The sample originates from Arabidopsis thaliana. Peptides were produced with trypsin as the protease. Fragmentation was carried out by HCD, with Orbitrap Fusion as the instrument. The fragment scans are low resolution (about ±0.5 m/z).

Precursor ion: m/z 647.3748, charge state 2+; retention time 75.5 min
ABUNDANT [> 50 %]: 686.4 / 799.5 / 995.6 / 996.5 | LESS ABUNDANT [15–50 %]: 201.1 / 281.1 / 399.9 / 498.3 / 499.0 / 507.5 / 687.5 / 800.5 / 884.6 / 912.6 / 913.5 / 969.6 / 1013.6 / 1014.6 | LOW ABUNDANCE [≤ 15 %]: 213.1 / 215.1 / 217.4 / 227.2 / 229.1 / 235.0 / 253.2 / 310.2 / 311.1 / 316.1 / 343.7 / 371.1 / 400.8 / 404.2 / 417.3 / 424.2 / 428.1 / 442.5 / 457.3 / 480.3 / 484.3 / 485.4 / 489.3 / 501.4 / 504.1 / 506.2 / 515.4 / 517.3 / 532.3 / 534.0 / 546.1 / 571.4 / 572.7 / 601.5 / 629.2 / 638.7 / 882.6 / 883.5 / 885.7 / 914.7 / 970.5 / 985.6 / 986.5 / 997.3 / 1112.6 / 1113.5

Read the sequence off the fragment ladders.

Precursor m/z 647.3748, charge 2+, neutral mass 1292.735 Da.

Reading from the N-terminal end, the b series starts at a proton (1.007):
b 484.3: +483.3 = an unresolved gap
b 571.4: +87.1 = S
b 686.4: +115.0 = D
b 799.5: +113.1 = L/I
b 912.6: +113.1 = L/I
b 1013.6: +101.0 = T
b 1112.6: +99.0 = V
Gap from the last b ion to MH+ - H2O: 163.1 = Y

Sequence with mass gaps: [gap 483.3]SDLLTVY. Leu and Ile weigh the same, so both are written L.

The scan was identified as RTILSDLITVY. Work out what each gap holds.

RTIL accounts for the 483.3 gap (calc. 483.317).
The whole peptide comes to 1292.734 Da, against 1292.735 measured.

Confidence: almost certain, 99%
Assigned peaks: 281.1 (y2), 343.7 (b6^2+), 484.3 (b4), 507.5 (b9^2+), 571.4 (b5), 638.7 (precursor-H2O^2+), 686.4 (b6), 687.5 (b6 isotope), 799.5 (b7), 800.5 (b7 isotope), 884.6 (a8), 912.6 (b8), 913.5 (b8 isotope), 985.6 (a9), 995.6 (b9-H2O), 996.5 (b9-H2O isotope), 1013.6 (b9), 1014.6 (b9 isotope), 1112.6 (b10), 1113.5 (b10 isotope)